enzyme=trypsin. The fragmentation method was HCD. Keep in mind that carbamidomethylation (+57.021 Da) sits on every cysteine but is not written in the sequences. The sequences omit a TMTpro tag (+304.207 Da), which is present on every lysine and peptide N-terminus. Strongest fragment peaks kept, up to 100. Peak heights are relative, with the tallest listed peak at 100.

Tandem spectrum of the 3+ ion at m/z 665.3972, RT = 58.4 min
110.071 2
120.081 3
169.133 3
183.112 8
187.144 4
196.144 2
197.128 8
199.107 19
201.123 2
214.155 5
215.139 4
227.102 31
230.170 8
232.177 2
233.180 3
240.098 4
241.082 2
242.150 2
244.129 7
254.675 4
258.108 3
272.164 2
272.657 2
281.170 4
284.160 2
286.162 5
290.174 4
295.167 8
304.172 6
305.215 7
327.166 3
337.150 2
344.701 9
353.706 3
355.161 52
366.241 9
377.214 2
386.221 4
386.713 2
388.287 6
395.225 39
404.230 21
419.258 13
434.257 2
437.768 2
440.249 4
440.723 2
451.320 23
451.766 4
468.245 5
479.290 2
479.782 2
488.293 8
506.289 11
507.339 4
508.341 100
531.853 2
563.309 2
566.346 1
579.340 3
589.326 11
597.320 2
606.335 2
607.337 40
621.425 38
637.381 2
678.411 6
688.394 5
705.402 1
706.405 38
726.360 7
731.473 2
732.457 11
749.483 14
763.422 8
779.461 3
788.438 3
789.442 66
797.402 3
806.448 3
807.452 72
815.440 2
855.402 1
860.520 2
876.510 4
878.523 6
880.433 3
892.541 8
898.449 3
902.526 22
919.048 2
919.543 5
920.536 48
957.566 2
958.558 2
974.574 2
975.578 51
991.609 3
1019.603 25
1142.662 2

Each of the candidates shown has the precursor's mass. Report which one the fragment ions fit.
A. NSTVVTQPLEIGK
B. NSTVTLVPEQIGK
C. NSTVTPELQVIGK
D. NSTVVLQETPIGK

B, i.e. NSTVTLVPEQIGK. Counting the matched b and y ions gives 8 for A, 15 for B, 9 for C and 8 for D.

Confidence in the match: very high
Identified fragments:
- y1, 451.32
- y2, 508.34
- y2 2+, 254.68
- y3, 621.43
- y4, 749.48
- y5, 878.52
- y6, 975.58
- y6 2+, 488.29
- b1, 419.26
- b2, 506.29
- b3, 607.34
- b4, 706.41
- b5, 807.45
- b6, 920.54
- b7, 1019.60
- y4-H2O, 731.47
- y4-NH3, 732.46
- y5-H2O, 860.52
- y6-H2O, 957.57
- y6-NH3, 958.56
- y6-H2O 2+, 479.29
- y6-NH3 2+, 479.78
- y12-H2O 2+, 779.46
- b3-H2O, 589.33
- b4-H2O, 688.39
- b5-H2O, 789.44
- b6-H2O, 902.53
- a3, 579.34
- a4, 678.41
- a6, 892.54
- a7, 991.61
- internal-VP-CO, 169.13
- internal-TV-H2O, 183.11
- internal-TL-CO, 187.14
- internal-VP, 197.13
- internal-PE-CO, 199.11
- internal-TV, 201.12
- internal-QI-CO, 214.16
- internal-TL, 215.14
- internal-PE, 227.10
- internal-EQ-H2O, 240.10
- internal-QI, 242.15
- internal-EQ, 258.11
- internal-PEQ-H2O, 337.15
- internal-PEQ, 355.16
- internal-PEQI, 468.25
- cleaved tag, 305.22